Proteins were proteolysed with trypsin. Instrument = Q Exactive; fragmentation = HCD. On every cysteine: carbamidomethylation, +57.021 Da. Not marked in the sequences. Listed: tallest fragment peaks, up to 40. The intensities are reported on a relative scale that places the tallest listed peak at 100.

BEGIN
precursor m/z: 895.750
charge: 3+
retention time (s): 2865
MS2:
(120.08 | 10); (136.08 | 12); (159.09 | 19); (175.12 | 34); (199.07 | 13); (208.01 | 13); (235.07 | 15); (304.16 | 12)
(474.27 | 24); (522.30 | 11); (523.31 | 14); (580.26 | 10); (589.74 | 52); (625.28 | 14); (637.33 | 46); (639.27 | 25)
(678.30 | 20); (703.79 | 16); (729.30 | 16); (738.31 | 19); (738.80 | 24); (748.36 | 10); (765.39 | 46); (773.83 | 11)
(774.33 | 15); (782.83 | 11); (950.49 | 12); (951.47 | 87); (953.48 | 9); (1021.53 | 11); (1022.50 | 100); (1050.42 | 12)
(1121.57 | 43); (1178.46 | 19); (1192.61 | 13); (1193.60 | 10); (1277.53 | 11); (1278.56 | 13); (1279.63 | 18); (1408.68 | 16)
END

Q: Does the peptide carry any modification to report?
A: Yes, record oxidation on M1.

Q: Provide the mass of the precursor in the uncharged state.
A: Using (m/z − 1.00728) × 3, the mass is 2684.228 Da.

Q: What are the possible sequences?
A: M[Oxidation]STWRPCDQVESAVAWQYGIER
Match probability: 95%

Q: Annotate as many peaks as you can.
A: [(1022.50, "y8"), (951.47, "y7"), (589.74, "b9 2+"), (637.33, "y5"), (765.39, "y6"), (1121.57, "y9"), (175.12, "y1"), (639.27, "b10 2+"), (738.80, "b12-NH3 2+"), (474.27, "y4"), (678.30, "b5"), (1178.46, "b9"), (738.31, "b12-H2O 2+"), (159.09, "imm(W)"), (1279.63, "y11"), (703.79, "b11 2+"), (1408.68, "y12"), (235.07, "b2"), (774.33, "b13-H2O 2+ M+1"), (1192.61, "y10"), (136.08, "imm(Y)"), (304.16, "y2"), (1050.42, "b8"), (773.83, "b13-H2O 2+"), (782.83, "b13 2+"), (748.36, "y6-NH3")]

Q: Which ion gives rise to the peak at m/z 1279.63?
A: m/z: 1279.63 | Ion: y11 | Description: the last 11 residues (SAVAWQYGIER), charge 1+

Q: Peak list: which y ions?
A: y1, y2, y4, y5, y6, y7, y8, y9, y10, y11 and y12.